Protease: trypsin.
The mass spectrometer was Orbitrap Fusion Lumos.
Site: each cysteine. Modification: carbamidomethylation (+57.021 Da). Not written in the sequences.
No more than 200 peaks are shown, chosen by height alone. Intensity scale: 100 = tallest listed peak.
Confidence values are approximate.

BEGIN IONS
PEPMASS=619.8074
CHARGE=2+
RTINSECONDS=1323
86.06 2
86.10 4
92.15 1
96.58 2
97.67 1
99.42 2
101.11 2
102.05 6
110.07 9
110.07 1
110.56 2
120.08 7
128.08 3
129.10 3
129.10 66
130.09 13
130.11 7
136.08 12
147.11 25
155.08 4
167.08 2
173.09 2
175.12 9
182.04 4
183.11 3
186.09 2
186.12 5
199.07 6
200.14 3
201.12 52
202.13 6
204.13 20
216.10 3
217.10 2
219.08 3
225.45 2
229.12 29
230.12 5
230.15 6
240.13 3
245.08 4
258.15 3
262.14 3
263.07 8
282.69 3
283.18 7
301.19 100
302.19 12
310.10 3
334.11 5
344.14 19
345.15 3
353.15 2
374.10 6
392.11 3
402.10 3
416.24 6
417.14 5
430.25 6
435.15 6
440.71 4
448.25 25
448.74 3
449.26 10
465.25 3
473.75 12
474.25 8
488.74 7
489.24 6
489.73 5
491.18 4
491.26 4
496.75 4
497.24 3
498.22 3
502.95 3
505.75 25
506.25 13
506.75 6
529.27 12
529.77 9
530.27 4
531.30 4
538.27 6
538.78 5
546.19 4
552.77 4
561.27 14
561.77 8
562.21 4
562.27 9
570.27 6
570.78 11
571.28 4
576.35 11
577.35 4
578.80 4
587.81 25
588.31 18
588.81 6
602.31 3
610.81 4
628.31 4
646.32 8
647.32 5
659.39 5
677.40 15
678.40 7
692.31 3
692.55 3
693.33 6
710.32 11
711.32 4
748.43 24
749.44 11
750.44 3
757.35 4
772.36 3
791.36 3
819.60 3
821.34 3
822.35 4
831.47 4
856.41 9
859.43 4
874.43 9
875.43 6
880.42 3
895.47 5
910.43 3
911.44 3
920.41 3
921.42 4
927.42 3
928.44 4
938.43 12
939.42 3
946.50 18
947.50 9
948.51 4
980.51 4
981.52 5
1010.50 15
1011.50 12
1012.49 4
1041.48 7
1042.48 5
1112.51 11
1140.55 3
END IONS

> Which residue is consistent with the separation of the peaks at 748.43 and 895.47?
gap=147.04; residue=methionine (M) with oxidation; residue mass=147.04

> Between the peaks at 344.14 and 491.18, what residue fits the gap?
The gap is 147.04, which matches methionine (M) with oxidation, residue mass 147.04.

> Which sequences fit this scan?
VEDM[Oxidation]ATKFPGK
P(correct): 0.99

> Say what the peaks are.
m/z 147.11: y(1)
m/z 204.13: y(2)
m/z 301.19: y(3)
m/z 448.25: y(4)
m/z 576.35: y(5)
m/z 677.40: y(6)
m/z 748.43: y(7)
m/z 895.47: y(8)
m/z 1010.50: y(9)
m/z 505.75: y(9)^2+
m/z 570.27: y(10)^2+
m/z 229.12: b(2)
m/z 344.14: b(3)
m/z 491.18: b(4)
m/z 562.21: b(5)
m/z 791.36: b(7)
m/z 938.43: b(8)
m/z 129.10: y(1)-H2O
m/z 130.09: y(1)-NH3
m/z 186.12: y(2)-H2O
m/z 283.18: y(3)-H2O
m/z 430.25: y(4)-H2O
m/z 659.39: y(6)-H2O
m/z 831.47: y(8)-CH4SO
m/z 946.50: y(9)-CH4SO
m/z 473.75: y(9)-CH4SO^2+
m/z 496.75: y(9)-H2O^2+
m/z 538.27: y(10)-CH4SO^2+
m/z 561.27: y(10)-H2O^2+
m/z 498.22: b(5)-CH4SO
m/z 874.43: b(8)-CH4SO
m/z 920.41: b(8)-H2O
m/z 201.12: a(2)
m/z 910.43: a(8)
m/z 587.81: p-CH4SO^2+
m/z 155.08: internal-PG
m/z 173.09: internal-AT
m/z 219.08: internal-M[Oxidation]A
m/z 230.15: internal-TK
m/z 245.08: internal-ED
m/z 263.07: internal-DM[Oxidation]
m/z 334.11: internal-DM[Oxidation]A
m/z 374.10: internal-EDM[Oxidation]-H2O
m/z 392.11: internal-EDM[Oxidation]
m/z 435.15: internal-DM[Oxidation]AT
m/z 101.11: Imm-K
m/z 102.05: Imm-E
m/z 120.08: Imm-F
m/z 130.11: y(1)-H2O iso1
m/z 202.13: a(2) iso1
m/z 230.12: b(2) iso1
m/z 302.19: y(3) iso1
m/z 345.15: b(3) iso1
m/z 449.26: y(4) iso1
m/z 474.25: y(9)-CH4SO^2+ iso1
m/z 506.25: y(9)^2+ iso1
m/z 506.75: y(9)^2+ iso2
m/z 538.78: y(10)-CH4SO^2+ iso1
m/z 561.77: y(10)-H2O^2+ iso1
m/z 562.27: y(10)-H2O^2+ iso2
m/z 577.35: y(5) iso1
m/z 588.31: p-CH4SO^2+ iso1
m/z 588.81: p-CH4SO^2+ iso2
m/z 678.40: y(6) iso1
m/z 749.44: y(7) iso1
m/z 750.44: y(7) iso2
m/z 875.43: b(8)-CH4SO iso1
m/z 911.44: a(8) iso1
m/z 947.50: y(9)-CH4SO iso1
m/z 948.51: y(9)-CH4SO iso2
m/z 1011.50: y(9) iso1

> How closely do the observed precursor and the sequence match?
Against the calculated m/z of 619.8079, the error is -0.8 ppm.